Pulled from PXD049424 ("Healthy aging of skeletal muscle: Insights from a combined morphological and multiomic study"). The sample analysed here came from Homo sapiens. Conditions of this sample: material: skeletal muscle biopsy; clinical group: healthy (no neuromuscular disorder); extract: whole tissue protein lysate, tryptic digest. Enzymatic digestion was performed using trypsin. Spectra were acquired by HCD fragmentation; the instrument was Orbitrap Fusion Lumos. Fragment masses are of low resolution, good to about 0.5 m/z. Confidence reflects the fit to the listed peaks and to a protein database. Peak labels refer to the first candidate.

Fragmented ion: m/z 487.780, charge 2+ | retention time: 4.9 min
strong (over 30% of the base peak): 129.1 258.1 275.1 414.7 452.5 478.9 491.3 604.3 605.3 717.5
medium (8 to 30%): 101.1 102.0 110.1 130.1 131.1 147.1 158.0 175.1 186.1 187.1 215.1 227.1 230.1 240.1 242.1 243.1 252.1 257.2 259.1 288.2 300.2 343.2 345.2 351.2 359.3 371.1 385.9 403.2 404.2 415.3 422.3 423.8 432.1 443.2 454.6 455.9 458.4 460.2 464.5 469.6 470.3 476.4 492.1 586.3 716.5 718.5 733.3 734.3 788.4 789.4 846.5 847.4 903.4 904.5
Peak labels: 147.1 = y1 +K; 275.1 = y2 +K; 404.2 = y3 +E; 491.3 = y4 +S; 604.3 = y5 +L; 717.5 = y6 +I; 359.3 = y6++; 846.5 = y7 +E; 423.8 = y7++; 903.4 = y8 +G; 452.5 = y8++; 129.1 = b2 +AG; 258.1 = b3 +E; 371.1 = b4 +I; 257.2 = y2-H2O; 586.3 = y5-H2O; 240.1 = b3-H2O; 101.1 = a2; 230.1 = a3; 414.7 = b8++ or y7-H2O++; 478.9 = precursor-H2O++; 492.1 = y4 iso1; 605.3 = y5 iso1; 718.5 = y6 iso1; 847.4 = y7 iso1; 904.5 = y8 iso1
Suggested sequence: AGEILSEKK - tentative, 60%; alternatively AGELISEKK - speculative, 35%